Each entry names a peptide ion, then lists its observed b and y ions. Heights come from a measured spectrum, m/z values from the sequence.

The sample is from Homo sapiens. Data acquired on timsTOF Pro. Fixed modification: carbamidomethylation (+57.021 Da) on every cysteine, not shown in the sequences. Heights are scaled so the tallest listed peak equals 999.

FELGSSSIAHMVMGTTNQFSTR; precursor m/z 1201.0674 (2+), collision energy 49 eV
363.20(999) (y3+) | 621.29(563) (b6+) | 638.33(429) (y5+) | 752.37(402) (y6+) |
821.40(302) (b8+) | 954.46(268) (y8+) | 1011.49(490) (y9+) | 1029.50(342) (b10+) |
1142.53(369) (y10+) | 1241.59(295) (y11+) | 1259.61(644) (b12+) | 1447.67(416) (b14+) |
1509.69(241) (y13+) | 1580.73(409) (y14+)

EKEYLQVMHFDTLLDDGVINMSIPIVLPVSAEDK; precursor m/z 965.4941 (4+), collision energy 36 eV
549.25(999) (y5+) | 579.78(789) (b9++) | 584.33(668) (y11++) | 648.32(452) (y6+) |
710.83(286) (b11++) | 745.37(560) (y7+) | 817.90(293) (b13++) | 858.46(299) (y8+) |
890.46(471) (b7+) | 957.53(490) (y9+) | 1017.98(636) (b17++) | 1067.51(547) (b18++) |
1070.61(458) (y10+) | 1124.05(420) (b19++) | 1167.66(865) (y11+) | 1181.08(566) (b20++) |
1346.65(318) (b23++) | 1367.78(210) (y13+)

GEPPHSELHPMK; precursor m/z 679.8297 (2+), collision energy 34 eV
278.15(627) (y2+) | 375.21(861) (y3+) | 518.24(563) (b5+) | 625.35(733) (y5+) |
841.42(531) (y7+) | 847.39(701) (b8+) | 978.48(330) (y8+) | 984.45(744) (b9+) |
1075.54(617) (y9+) | 1172.59(999) (y10+)